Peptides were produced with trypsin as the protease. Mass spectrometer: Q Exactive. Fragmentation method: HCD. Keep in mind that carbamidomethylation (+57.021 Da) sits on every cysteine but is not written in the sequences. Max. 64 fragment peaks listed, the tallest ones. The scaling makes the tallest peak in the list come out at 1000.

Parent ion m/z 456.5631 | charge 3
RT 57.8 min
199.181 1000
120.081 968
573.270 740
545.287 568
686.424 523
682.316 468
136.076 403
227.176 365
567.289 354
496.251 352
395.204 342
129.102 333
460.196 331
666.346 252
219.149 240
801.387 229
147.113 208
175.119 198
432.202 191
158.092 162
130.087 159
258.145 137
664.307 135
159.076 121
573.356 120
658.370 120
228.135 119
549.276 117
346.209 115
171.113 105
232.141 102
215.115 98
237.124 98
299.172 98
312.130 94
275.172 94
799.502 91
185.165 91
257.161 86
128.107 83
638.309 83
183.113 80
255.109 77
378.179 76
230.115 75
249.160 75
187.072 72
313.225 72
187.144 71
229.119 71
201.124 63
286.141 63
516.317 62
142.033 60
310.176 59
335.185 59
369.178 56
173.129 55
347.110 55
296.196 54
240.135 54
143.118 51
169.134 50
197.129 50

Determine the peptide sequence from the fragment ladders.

Neutral precursor mass: 1366.667 Da, from m/z 456.5631 at charge 3+.

y ladder (C-terminus first), start = water + proton (19.018):
y1 175.119: +156.101 = R
y2 232.141: +57.022 = G
y3 395.204: +163.063 = Y
y4 496.251: +101.047 = T
y5 567.289: +71.038 = A
y6 682.316: +115.027 = D
Going from the last y ion to the whole peptide (MH+): 685.36 = a gap of unknown composition

b series, N-terminal residue first, counted from a proton (1.007):
b 460.196: +459.189 = a gap of unknown composition
b 801.387: +341.191 = a gap of unknown composition

b 460.196 plus y 682.316 differs from the neutral mass plus two protons by 226.17 = a gap consistent with L/I + L/I

The steps fix <gap 459.189><gap 226.17>DATYGR, where a mass stands for residues that they leave open.

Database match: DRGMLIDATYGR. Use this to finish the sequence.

DRGM weighs 459.190, for the gap of 459.189.
LI weighs 226.168, for the gap of 226.17.
The peptide's calculated mass is 1366.666 Da.

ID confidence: 0.99
Explained peaks: 682.316 = y6, 136.076 = Imm-Y, 567.289 = y5, 496.251 = y4, 395.204 = y3, 460.196 = b4, 801.387 = b7, 175.119 = y1, 432.202 = a4, 158.092 = y1-NH3, 664.307 = y6-H2O, 549.276 = y5-H2O, 232.141 = y2, 215.115 = y2-NH3, 312.130 = b3-NH3, 255.109 = b2-NH3, 378.179 = y3-NH3